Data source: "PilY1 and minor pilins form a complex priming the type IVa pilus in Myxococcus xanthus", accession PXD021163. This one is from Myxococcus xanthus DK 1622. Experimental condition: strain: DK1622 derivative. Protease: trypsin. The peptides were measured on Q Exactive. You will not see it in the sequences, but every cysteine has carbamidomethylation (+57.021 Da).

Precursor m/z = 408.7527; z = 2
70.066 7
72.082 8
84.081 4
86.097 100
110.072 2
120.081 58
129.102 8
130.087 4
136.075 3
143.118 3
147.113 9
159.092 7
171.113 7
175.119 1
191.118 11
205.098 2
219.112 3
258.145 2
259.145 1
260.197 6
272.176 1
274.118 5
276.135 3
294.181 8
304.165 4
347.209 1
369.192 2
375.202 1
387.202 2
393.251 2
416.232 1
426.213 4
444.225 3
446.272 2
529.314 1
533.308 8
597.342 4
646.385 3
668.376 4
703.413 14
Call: LGISWIK (very high)
Elemental formula: C40H65N9O9 | Precursor mass error: +0.4 ppm | Matched intensity: 58% | Bonds covered: 6 of 6 | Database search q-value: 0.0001 | Observed mass: 815.491 Da
Peak assignments:
m/z 86.097: Imm-L/I
m/z 703.413: y6
m/z 147.113: y1
m/z 533.308: y4
m/z 129.102: y1-H2O
m/z 171.113: b2
m/z 159.092: Imm-W
m/z 260.197: y2
m/z 274.118: internal SW
m/z 84.081: Imm-K-NH3
m/z 130.087: y1-NH3
m/z 143.118: a2
m/z 444.225: internal GISW
m/z 446.272: y3
m/z 369.192: internal ISW-H2O
m/z 387.202: internal ISW
m/z 258.145: internal GIS
Probably mixed in: FAGFVFK, 2+, precursor 408.23. Ions: b2 219.112, b3 276.135, y2 294.181, y3 393.251, y5 597.342, y6 668.376